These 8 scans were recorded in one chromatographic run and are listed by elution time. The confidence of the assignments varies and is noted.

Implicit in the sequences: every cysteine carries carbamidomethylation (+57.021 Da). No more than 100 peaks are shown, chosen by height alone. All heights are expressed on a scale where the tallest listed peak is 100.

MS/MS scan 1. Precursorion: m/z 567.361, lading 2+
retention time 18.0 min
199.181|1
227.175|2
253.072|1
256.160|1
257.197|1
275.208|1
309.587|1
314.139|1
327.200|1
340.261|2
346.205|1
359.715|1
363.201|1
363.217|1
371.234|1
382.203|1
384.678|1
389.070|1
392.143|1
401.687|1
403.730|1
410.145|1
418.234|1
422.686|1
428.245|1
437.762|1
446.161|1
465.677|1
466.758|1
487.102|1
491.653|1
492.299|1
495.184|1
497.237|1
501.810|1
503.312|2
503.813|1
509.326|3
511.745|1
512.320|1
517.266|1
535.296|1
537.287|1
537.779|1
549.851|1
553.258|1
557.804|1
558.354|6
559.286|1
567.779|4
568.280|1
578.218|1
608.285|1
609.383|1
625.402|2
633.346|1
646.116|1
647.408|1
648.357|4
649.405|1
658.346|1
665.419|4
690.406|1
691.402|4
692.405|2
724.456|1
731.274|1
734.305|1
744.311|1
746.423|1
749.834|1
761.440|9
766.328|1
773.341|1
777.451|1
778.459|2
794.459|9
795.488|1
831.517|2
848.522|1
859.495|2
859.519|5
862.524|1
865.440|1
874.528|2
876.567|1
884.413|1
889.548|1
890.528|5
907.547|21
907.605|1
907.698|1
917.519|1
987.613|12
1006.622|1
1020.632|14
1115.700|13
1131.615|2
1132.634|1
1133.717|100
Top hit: IIIERPHKK
Confidence: confident
Mods: none
Organism: Caulobacter vibrioides
Neutral mass: 1132.707 Da
Order not shown by the fragments: P6-H7
Explained peaks:
| m/z | ion |
|---|---|
| 275.208 | y2 |
| 509.326 | y4 |
| 665.419 | y5 |
| 794.459 | y6 |
| 907.547 | y7 |
| 1020.632 | y8 |
| 227.175 | b2 |
| 340.261 | b3 |
| 625.402 | b5 |
| 859.519 | b7 |
| 987.613 | b8 |
| 257.197 | y2-H2O |
| 492.299 | y4-NH3 |
| 889.548 | y7-H2O |
| 890.528 | y7-NH3 |
| 501.810 | y8-H2O(2+) |
| 199.181 | a2 |
| 831.517 | a7 |
| 558.354 | precursor-H2O(2+) |
| 1133.717 | precursor |
| 512.320 | int. IIER |

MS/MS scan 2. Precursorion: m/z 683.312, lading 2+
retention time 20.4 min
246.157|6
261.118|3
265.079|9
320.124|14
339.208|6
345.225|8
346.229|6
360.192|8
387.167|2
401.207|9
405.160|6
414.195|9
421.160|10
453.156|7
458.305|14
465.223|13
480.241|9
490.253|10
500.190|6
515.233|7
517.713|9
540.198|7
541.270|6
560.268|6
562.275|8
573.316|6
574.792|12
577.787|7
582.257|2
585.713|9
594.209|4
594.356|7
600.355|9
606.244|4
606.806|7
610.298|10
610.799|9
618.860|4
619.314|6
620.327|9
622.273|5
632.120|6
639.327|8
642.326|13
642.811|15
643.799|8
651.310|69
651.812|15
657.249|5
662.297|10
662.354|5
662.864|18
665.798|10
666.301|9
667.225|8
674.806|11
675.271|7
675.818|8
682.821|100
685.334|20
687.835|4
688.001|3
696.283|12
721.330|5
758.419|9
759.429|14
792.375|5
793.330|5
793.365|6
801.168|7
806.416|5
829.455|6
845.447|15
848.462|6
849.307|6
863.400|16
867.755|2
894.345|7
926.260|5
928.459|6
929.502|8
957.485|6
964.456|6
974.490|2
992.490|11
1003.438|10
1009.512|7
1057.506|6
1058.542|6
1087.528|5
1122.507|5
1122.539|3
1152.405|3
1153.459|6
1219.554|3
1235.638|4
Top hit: M[Oxidation]PEM[Oxidation]SGQDLVAR
Confidence: probable
Mods: oxidation on M1 and oxidation on M4
Organism: Caulobacter vibrioides
Neutral mass: 1364.609 Da
Order not shown by the fragments: M1-E3, G6-D8, A11-R12
Explained peaks:
| m/z | ion |
|---|---|
| 246.157 | y2 |
| 345.225 | y3 |
| 458.305 | y4 |
| 758.419 | y7 |
| 845.447 | y8 |
| 992.490 | y9 |
| 651.310 | precursor-CH4SO(2+) |
| 674.806 | precursor-NH3(2+) |
| 651.812 | precursor-CH4SO(2+) M+1 |

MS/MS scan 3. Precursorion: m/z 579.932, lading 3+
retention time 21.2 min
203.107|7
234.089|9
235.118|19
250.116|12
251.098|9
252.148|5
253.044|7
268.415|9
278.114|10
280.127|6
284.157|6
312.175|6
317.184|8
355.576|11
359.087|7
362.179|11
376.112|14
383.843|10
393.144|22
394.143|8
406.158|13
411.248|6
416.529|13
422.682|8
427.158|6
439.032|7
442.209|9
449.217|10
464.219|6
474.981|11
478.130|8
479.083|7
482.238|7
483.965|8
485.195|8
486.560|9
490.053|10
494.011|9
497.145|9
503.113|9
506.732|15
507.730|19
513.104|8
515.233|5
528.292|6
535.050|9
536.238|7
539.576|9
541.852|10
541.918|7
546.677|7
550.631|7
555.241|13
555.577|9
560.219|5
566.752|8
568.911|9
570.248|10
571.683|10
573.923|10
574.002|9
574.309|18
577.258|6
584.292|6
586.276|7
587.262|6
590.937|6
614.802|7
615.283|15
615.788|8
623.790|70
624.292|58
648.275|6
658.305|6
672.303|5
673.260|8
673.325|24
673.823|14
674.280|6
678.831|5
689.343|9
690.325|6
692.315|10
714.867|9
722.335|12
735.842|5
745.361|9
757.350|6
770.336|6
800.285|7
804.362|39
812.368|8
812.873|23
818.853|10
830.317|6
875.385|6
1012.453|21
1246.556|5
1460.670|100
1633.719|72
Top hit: NYDIMNDLM[Oxidation]SGGVHR
Confidence: possible
Not ruled out: NYDIM[Oxidation]NDLMSGGVHR (unlikely)
Organism: Caulobacter vibrioides
Neutral mass: 1736.774 Da
Explained peaks under the best match:
| m/z | ion |
|---|---|
| 312.175 | y2 |
| 411.248 | y3 |
| 673.325 | y12(2+) |
| 449.217 | y12(3+) |
| 1460.670 | y13 |
| 812.368 | y14(2+) |
| 541.918 | y14(3+) |
| 278.114 | b2 |
| 393.144 | b3 |
| 722.335 | y13-NH3(2+) |
| 376.112 | b3-NH3 |
| 250.116 | a2 |
| 573.923 | precursor-H2O(3+) |
| 394.143 | b3 M+1 |
| 673.823 | y12(2+) M+1 |

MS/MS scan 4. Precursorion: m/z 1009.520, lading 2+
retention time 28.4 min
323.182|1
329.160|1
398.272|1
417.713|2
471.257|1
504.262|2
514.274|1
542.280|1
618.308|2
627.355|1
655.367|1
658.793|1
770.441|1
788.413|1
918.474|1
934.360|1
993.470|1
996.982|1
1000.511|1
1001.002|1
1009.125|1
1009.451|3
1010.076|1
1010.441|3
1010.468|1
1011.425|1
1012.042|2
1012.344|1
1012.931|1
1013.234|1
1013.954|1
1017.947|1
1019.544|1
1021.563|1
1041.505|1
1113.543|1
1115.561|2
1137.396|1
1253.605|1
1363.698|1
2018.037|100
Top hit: GKPCVILHGGPGGAVNPTMR
Confidence: possible
Neutral mass: 2017.025 Da
Explained peaks:
| m/z | ion |
|---|---|
| 504.262 | y4 |
| 618.308 | y5 |
| 788.413 | y7 |
| 1113.543 | y12 |
| 1363.698 | y14 |
| 542.280 | b5 |
| 655.367 | b6 |
| 1019.544 | b10 |
| 1000.511 | precursor-H2O(2+) |
| 2018.037 | precursor |

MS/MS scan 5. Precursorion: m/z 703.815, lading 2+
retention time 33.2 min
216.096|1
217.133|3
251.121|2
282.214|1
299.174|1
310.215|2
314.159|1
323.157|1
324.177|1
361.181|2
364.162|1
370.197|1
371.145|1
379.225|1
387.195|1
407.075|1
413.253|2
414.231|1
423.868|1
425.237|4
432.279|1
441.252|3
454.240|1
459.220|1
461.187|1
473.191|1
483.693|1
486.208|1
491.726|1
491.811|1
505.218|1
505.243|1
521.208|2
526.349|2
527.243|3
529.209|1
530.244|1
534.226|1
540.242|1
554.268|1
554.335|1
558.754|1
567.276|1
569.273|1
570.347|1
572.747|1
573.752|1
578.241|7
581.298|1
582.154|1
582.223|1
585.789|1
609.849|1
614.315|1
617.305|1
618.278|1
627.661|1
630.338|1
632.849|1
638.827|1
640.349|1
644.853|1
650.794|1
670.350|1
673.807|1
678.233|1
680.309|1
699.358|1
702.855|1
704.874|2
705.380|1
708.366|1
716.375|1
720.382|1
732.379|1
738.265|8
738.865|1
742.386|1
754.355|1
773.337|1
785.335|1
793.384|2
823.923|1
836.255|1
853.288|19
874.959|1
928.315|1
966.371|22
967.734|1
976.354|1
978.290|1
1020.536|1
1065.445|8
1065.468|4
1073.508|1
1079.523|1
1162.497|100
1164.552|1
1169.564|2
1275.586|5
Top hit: MLPVIDCGCGER
Confidence: confident
Mods: only the fixed ones
Organism: Caulobacter vibrioides
Neutral mass: 1405.615 Da
Order not shown by the fragments: G10-R12
Explained peaks:
| m/z | ion |
|---|---|
| 361.181 | y3 |
| 521.208 | y4 |
| 578.241 | y5 |
| 738.265 | y6 |
| 853.288 | y7 |
| 966.371 | y8 |
| 483.693 | y8(2+) |
| 1065.445 | y9 |
| 1162.497 | y10 |
| 1275.586 | y11 |
| 441.252 | b4 |
| 554.335 | b5 |
| 836.255 | y7-NH3 |
| 572.747 | y10-H2O(2+) |
| 324.177 | b3-H2O |
| 217.133 | a2 |
| 425.237 | int. PVID |

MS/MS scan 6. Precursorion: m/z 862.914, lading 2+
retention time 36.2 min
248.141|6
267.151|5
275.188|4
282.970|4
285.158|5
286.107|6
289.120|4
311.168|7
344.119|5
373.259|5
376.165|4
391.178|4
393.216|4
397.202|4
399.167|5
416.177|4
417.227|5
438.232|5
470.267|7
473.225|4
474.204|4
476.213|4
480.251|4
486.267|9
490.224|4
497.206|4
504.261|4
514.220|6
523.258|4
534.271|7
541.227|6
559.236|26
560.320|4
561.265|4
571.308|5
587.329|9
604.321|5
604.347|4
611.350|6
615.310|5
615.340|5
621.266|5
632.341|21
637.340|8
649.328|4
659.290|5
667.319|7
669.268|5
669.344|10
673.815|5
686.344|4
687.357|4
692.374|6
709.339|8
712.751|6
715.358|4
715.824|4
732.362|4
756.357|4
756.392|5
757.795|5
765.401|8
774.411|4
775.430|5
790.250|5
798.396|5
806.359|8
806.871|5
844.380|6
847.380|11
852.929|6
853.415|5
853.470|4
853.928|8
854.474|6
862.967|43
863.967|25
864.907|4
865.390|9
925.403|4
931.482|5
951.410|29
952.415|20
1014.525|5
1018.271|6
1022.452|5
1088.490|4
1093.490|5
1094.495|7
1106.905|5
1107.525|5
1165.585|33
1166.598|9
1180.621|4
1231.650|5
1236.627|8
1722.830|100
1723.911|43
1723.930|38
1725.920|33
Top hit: TFVGQVAAGDAADEAFR
Confidence: possible
Neutral mass: 1723.813 Da
Explained peaks:
| m/z | ion |
|---|---|
| 951.410 | y9 |
| 476.213 | y9(2+) |
| 1022.452 | y10 |
| 1093.490 | y11 |
| 632.341 | b6 |
| 774.411 | b8 |
| 504.261 | y4-H2O |
| 615.310 | b6-NH3 |
| 686.344 | b7-NH3 |
| 756.392 | b8-H2O |
| 604.347 | a6 |
| 952.415 | y9 M+1 |

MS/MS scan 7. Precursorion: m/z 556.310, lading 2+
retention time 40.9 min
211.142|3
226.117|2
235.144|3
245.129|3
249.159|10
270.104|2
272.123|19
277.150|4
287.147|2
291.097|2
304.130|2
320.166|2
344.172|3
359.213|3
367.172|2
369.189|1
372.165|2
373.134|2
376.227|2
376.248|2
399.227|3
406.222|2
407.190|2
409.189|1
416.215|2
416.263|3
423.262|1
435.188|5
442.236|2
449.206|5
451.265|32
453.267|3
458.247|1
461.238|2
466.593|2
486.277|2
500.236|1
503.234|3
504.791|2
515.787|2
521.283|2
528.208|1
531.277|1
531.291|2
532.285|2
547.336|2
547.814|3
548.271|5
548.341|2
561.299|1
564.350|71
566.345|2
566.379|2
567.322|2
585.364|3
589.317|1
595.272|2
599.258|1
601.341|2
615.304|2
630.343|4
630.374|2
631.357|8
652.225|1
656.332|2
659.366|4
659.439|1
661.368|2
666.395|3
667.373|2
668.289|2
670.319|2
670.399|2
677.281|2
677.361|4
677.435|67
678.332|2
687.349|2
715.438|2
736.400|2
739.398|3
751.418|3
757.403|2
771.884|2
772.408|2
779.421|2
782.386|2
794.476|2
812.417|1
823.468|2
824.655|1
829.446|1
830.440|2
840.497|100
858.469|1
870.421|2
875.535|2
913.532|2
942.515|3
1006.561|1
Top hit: DGVYIIYLR
Confidence: confident
Mods: none
Organism: Caulobacter vibrioides
Neutral mass: 1110.605 Da
Order not shown by the fragments: D1-V3, Y7-R9
Explained peaks:
| m/z | ion |
|---|---|
| 451.265 | y3 |
| 564.350 | y4 |
| 677.435 | y5 |
| 840.497 | y6 |
| 272.123 | b3 |
| 435.188 | b4 |
| 548.271 | b5 |
| 823.468 | y6-NH3 |
| 407.190 | a4 |

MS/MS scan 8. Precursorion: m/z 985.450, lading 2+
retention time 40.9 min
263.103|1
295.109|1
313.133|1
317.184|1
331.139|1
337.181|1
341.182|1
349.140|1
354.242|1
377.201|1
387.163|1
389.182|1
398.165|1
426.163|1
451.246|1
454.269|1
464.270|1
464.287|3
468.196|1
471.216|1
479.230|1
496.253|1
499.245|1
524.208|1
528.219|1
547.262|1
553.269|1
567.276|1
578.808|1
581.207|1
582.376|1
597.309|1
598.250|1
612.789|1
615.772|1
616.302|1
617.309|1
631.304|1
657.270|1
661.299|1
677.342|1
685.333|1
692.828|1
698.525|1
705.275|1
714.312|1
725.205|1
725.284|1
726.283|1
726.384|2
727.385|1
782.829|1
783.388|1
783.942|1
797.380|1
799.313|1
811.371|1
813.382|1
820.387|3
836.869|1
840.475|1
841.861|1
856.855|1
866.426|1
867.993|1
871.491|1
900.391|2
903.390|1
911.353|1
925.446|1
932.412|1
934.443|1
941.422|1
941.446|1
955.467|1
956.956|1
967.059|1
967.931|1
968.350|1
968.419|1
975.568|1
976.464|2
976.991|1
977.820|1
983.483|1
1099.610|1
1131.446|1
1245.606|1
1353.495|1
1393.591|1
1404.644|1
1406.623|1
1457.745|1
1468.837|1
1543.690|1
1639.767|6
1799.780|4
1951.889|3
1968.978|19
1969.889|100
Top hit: GLCPHCGEGYLFDGFLK
Confidence: probable
Mods: only the fixed ones
Organism: Caulobacter vibrioides
Neutral mass: 1968.885 Da
Order not shown by the fragments: P4-C6, G7-E8, G9-Y10, F12-D13, G14-K17
Explained peaks:
| m/z | ion |
|---|---|
| 464.287 | y4 |
| 726.384 | y6 |
| 1245.606 | y11 |
| 1639.767 | y14 |
| 820.387 | y14(2+) |
| 1799.780 | y15 |
| 900.391 | y15(2+) |
| 956.956 | y16(2+) |
| 331.139 | b3 |
| 725.284 | b6 |
| 911.353 | b8 |
| 1131.446 | b10 |
| 811.371 | y14-H2O(2+) |
| 313.133 | b3-H2O |
| 903.390 | b16-H2O(2+) |
| 976.464 | precursor-H2O(2+) |
| 1969.889 | precursor |
| 726.283 | b6 M+1 |
| 727.385 | y6 M+1 |

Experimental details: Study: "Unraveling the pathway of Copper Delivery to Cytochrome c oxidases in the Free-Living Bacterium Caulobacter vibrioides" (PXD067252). Sampled organism(s): Caulobacter vibrioides NA1000. Sample conditions: strain: NA1000; material: whole cells. Proteins were subjected to digestion with trypsin. Instrument | timsTOF Pro.